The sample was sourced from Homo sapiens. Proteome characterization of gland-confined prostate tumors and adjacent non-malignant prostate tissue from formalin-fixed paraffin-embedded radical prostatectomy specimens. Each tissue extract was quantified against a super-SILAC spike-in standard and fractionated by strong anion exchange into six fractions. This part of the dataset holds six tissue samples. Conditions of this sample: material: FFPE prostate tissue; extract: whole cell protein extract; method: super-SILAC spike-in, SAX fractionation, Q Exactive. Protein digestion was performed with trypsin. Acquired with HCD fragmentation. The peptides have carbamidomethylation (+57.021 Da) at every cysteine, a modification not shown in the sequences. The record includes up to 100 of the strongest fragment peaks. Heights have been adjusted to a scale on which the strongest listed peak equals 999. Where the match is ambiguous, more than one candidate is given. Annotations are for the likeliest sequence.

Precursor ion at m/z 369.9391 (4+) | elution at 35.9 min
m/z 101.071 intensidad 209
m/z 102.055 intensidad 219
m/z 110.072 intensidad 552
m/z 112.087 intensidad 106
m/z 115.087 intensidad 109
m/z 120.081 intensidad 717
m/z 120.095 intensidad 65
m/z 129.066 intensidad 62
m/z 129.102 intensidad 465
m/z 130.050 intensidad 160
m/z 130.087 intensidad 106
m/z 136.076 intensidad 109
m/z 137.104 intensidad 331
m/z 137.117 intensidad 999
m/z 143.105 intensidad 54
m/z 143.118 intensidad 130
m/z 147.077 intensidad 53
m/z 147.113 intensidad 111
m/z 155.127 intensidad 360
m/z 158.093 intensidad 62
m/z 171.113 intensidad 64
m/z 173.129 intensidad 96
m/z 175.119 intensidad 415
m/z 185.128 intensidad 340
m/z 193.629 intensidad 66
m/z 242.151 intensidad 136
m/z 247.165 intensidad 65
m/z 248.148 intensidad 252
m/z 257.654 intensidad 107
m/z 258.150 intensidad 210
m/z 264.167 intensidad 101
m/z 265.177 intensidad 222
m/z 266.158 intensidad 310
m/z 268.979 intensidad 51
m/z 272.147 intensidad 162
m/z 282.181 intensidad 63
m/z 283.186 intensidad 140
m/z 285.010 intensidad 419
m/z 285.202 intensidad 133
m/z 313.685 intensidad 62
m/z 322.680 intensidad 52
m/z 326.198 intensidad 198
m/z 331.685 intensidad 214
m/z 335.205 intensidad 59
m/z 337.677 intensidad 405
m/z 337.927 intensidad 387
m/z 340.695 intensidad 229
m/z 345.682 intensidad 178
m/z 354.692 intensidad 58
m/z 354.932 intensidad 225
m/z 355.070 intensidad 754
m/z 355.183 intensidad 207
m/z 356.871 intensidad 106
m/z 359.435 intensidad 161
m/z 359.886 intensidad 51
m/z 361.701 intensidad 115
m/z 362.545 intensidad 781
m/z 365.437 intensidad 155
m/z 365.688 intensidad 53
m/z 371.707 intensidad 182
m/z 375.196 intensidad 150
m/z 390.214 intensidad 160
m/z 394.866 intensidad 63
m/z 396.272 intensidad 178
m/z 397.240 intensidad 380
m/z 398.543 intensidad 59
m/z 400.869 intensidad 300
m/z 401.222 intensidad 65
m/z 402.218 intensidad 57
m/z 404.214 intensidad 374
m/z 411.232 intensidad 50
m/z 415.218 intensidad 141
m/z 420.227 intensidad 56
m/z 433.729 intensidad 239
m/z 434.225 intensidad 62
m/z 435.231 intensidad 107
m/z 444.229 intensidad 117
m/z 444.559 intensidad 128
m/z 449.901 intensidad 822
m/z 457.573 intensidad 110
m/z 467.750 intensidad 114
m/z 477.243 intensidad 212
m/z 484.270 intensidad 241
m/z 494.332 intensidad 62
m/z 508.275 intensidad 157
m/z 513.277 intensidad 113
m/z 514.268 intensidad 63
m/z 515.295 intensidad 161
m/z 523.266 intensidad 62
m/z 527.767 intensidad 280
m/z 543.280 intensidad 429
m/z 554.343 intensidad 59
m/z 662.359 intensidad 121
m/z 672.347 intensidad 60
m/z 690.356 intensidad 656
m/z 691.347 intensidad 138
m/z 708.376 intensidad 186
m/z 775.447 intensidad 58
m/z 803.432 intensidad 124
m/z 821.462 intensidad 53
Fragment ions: a1 = 102.055, imm H = 110.072, imm R-NH3 = 112.087, imm F = 120.081, b1 = 130.050, y1-NH3 = 158.093, y1 = 175.119, y4++ = 266.158, y11++++ = 337.677, y11++++ 13C = 337.927, precursor-H2O++++ = 365.437, precursor-NH3++++ = 365.688, y3 = 375.196, y6++ = 390.214, y10+++ = 404.214, y7++ = 433.729, y11+++ = 449.901, y8++ = 477.243, y4-NH3 = 514.268, y9++ = 527.767
Top hit: [Acetyl]-SHRTSSTFRAER (0.99)
Modifications: acetylation on the N-terminus
Chemical formula: C60H97N23O21
Precursor mass error: +2.9 ppm
Cleavages seen: 9 of 11
Protein match: Heat shock protein beta-7 (HSPB7, Q9UBY9)
Position in protein: 2-13
Taxon: Homo sapiens
Neutral mass: 1475.727 Da
Residues whose order the peaks leave open: T7-F8, A10-E11